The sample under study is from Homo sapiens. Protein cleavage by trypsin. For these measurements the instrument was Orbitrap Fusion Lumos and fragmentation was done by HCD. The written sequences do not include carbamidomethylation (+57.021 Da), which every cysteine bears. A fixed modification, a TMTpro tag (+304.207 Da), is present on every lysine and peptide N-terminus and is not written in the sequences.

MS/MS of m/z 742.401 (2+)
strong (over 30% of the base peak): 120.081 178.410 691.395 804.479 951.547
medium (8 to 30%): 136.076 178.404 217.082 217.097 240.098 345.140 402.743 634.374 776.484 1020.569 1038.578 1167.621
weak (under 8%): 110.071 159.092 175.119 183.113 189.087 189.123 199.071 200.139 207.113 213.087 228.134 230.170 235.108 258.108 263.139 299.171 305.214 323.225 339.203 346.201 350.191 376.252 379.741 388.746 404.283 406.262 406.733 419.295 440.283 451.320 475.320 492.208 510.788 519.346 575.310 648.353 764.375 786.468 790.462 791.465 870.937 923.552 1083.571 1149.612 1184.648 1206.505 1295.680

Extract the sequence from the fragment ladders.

The precursor at m/z 742.401, charge 2+, has a neutral mass of 1482.787 Da.

b ions in order from the N-terminus, measured from a proton (1.007):
b1 406.262: +405.255 = T with the terminal +304.21
b2 519.346: +113.084 = L/I
b3 634.374: +115.028 = D
b4 691.395: +57.021 = G
b5 804.479: +113.084 = L/I
b6 951.547: +147.068 = F
b7 1038.578: +87.031 = S
b8 1167.621: +129.043 = E
b9 1295.680: +128.059 = Q
Last b ion to MH+ minus water: 170.10 = tentatively A + V, or G + L/I, order unknown

Partial sequence: TLDGLFSEQ[170.10 Da]. L stands for leucine or isoleucine, which have the same mass.

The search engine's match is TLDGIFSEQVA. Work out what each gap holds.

- VA: calculated 170.106, observed 170.10
Its calculated mass is 1482.789 Da, and the precursor gives 1482.787.

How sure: 99%
Peak identities:
y(2): 189.123
b(1): 406.262
b(2): 519.346
b(3): 634.374
b(4): 691.395
b(5): 804.479
b(6): 951.547
b(7): 1038.578
b(8): 1167.621
b(9): 1295.680
y(3)-H2O: 299.171
b(5)-H2O: 786.468
b(7)-H2O: 1020.569
b(8)-H2O: 1149.612
a(5): 776.484
a(6): 923.552
int SE-CO: 189.087
int SE-H2O: 199.071
int QV-CO: 200.139
int FS-CO: 207.113
int SE: 217.082
int FS-H2O: 217.097
int QV: 228.134
int FS: 235.108
int EQ-H2O: 240.098
int EQ: 258.108
int SEQ: 345.140
int FSEQ: 492.208
imm. F: 120.081
tag ion: 305.214